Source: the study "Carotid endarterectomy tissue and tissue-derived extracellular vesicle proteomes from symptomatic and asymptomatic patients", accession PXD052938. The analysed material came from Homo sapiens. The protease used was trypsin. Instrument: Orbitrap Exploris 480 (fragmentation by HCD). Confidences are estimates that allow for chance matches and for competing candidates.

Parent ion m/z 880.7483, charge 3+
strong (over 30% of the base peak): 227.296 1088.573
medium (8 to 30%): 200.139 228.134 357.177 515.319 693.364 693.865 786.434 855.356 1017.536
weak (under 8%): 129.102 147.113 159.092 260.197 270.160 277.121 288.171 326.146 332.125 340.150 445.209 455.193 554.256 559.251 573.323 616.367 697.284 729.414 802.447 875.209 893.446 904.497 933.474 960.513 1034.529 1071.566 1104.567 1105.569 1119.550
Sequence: LM[Dioxidation]EQYGTPNNIDIWM[Oxidation]GGVSEPLK (low, 40%)
Precursor neutral mass: 2639.223 Da
Fragment annotation: y1-H2O 129.102, y1 147.113, imm. W 159.092, y2 260.197, b2 277.121, y5 573.323, b5 697.284, y7 729.414, y8 786.434, b7 855.356, y16^2+ 893.446, y9 933.474, y10 1119.550